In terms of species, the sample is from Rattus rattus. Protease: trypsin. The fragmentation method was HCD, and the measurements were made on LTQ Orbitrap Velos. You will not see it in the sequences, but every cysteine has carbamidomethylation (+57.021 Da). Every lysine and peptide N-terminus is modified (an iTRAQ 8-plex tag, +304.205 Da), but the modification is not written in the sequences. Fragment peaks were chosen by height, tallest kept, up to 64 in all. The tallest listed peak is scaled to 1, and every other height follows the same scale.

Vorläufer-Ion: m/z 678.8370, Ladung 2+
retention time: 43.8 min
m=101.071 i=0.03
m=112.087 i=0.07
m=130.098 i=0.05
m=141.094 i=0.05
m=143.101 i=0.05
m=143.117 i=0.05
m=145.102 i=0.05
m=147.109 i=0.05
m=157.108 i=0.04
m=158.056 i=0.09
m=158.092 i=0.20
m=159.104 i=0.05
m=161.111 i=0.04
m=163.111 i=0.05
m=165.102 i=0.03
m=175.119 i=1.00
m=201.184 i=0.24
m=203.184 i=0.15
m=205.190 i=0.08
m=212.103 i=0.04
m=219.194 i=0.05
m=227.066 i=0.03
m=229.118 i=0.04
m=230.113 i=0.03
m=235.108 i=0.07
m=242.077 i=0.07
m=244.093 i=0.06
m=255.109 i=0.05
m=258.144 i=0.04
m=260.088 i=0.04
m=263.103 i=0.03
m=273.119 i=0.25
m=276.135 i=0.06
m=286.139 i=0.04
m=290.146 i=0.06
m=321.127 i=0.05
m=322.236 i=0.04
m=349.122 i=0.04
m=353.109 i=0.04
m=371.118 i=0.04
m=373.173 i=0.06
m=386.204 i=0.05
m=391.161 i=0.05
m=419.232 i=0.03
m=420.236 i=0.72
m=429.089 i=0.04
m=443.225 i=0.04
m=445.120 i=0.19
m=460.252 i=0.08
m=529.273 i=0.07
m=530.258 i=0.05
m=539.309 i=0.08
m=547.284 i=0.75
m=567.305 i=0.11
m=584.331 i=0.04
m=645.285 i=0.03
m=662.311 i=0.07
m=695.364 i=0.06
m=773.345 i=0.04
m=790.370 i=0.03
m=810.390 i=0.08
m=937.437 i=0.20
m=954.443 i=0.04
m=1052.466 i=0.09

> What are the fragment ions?
imm Q 101.071, imm R-NH3 112.087, y1-H2O 157.108, y1-NH3 158.092, y1 175.119, int. LD 229.118, int. DSG-H2O 242.077, int. QD 244.093, int. SGL 258.144, int. DSG 260.088, y2-NH3 273.119, int. FQ 276.135, int. GLD 286.139, y2 290.146, int. DSGL 373.173, y3-NH3 386.204, int. FQD 391.161, b1 420.236, y4-NH3 443.225, y4 460.252, y5-H2O 529.273, y5-NH3 530.258, a2 539.309, y5 547.284, b2 567.305, y6-NH3 645.285, y6 662.311, b3 695.364, y7-NH3 773.345, y7 790.370, b4 810.390, y8 937.437, b6 954.443

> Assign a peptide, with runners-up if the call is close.
DFQDSGLDR
Chance of being right: 0.99

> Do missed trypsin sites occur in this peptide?
None.

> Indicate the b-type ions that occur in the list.
b1, b2, b3, b4 and b6.